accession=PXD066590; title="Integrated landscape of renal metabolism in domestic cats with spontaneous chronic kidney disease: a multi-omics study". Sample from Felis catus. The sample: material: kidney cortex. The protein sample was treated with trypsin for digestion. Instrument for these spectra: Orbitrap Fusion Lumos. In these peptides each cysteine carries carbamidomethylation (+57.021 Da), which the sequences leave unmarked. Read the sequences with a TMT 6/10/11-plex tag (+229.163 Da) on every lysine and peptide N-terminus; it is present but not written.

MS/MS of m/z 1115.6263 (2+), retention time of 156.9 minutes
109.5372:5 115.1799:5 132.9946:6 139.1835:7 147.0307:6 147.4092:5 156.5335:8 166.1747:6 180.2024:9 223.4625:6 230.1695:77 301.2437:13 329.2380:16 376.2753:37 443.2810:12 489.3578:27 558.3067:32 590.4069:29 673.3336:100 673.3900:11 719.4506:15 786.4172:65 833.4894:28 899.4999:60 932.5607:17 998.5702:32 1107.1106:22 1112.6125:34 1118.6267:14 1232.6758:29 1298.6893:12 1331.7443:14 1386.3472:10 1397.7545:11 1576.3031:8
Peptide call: VNDDIIVNWVNETLK (high, 99%)
Modified residues: only the fixed ones | Precursor mass error: -1.4 ppm | Share of listed intensity explained: 88% | Cleavages seen: 14 of 14 | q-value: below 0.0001 | From protein: Lymphocyte cytosolic protein 1 (LCP1, A0ABI7ZKA3) | Location: 640-654 | Taxon: Felis catus | Neutral mass: 2229.238 Da
Peak assignments: [(230.1695, "intact tag"), (301.2437, "a1"), (329.2380, "b1"), (376.2753, "y1"), (443.2810, "b2"), (489.3578, "y2"), (558.3067, "b3"), (590.4069, "y3"), (673.3336, "b4"), (719.4506, "y4"), (786.4172, "b5"), (833.4894, "y5"), (899.4999, "b6"), (932.5607, "y6"), (998.5702, "b7"), (1107.1106, "precursor-NH3^2"), (1112.6125, "b8"), (1118.6267, "y7"), (1232.6758, "y8"), (1298.6893, "b9"), (1331.7443, "y9"), (1397.7545, "b10")]